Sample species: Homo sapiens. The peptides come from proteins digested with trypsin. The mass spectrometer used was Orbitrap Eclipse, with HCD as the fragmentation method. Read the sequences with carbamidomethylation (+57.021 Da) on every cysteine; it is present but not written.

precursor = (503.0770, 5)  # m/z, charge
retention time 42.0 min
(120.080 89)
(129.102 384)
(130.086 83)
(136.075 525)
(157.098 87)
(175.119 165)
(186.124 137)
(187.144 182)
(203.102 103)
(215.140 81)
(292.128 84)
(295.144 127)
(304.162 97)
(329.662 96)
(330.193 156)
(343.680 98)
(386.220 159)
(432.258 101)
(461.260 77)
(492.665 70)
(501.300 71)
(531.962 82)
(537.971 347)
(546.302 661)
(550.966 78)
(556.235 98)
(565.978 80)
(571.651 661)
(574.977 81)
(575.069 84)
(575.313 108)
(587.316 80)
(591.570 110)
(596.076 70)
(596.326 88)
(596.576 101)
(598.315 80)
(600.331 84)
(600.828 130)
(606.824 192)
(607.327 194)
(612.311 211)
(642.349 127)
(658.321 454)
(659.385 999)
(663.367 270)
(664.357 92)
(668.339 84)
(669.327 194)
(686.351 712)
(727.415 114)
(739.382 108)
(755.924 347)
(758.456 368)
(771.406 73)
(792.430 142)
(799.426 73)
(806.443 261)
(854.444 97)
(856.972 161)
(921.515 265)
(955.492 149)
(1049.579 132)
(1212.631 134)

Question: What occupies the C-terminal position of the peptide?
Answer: R (arginine).

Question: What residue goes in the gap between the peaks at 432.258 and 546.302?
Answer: Peak-to-peak difference 114.044; matches asparagine (N), residue mass 114.043.

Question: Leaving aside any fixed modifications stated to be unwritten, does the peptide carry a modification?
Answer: None.

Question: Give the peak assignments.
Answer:
y1+	175.119
y2+	304.162
y3+	432.258
y4+	546.302
y5+	659.385
y5++	330.193
y6+	758.456
y7+	921.515
y7++	461.260
y8+	1049.579
y9+	1212.631
y9++	606.824
y10++	663.367
y11++	727.415
y12++	755.924
y13++	806.443
y13+++	537.971
y14++	856.972
y14+++	571.651
b2+	215.140
b6+	686.351
b6++	343.680
b7+	799.426
y5-NH3+	642.349
y9-NH3++	598.315
b6-H2O+	668.339
b6-NH3+	669.327
a2+	187.144
internal GK	186.124
internal TT	203.102
internal YQ	292.128
imm Y	136.075
y9++ 13C	607.327

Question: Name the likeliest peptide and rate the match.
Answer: LTKDNNLTTGKIYQYVINKER (high)

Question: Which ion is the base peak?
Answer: Peak at m/z 659.385, assigned y5+: the last 5 residues (INKER), charge 1+.